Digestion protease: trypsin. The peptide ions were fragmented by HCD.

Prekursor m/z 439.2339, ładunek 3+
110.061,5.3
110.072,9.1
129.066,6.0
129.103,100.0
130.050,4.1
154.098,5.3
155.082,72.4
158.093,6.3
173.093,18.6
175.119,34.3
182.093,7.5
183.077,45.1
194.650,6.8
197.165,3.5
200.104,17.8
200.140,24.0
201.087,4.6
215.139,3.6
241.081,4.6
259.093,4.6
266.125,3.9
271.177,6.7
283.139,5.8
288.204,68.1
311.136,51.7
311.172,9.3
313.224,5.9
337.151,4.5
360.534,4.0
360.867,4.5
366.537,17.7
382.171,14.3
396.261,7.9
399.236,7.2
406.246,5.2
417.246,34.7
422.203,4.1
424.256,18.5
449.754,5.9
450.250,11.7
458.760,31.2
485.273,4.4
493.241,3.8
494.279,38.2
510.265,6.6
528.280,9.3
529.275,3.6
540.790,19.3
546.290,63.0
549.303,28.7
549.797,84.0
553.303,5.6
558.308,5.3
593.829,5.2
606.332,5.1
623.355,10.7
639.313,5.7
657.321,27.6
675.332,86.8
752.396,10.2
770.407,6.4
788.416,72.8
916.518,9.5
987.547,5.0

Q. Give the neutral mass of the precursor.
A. Evaluating 3 × (m/z − 1.00728) gives 1314.680 Da.

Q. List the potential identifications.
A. EAQAKIEEEIR - secure, 99%

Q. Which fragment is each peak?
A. 158.093 (y1-NH3); 173.093 (a2); 175.119 (y1); 183.077 (b2-H2O); 200.104 (int(AQ)); 200.140 (int(AK)); 201.087 (b2); 241.081 (int(EE-H2O)); 259.093 (int(EE)); 271.177 (y2-NH3); 288.204 (y2); 311.136 (b3-H2O); 313.224 (int(AKI)); 382.171 (b4-H2O); 399.236 (y3-H2O); 417.246 (y3); 449.754 (y7-H2O^2); 450.250 (y7-NH3^2); 458.760 (y7^2); 485.273 (y8-H2O^2); 494.279 (y8^2); 510.265 (b5-H2O); 528.280 (b5); 546.290 (y4); 549.303 (y9-H2O^2); 549.797 (y9-NH3^2); 558.308 (y9^2); 593.829 (y10^2); 623.355 (b6-H2O); 657.321 (y5-H2O); 675.332 (y5); 752.396 (b7-H2O); 770.407 (b7); 788.416 (y6); 916.518 (y7); 987.547 (y8)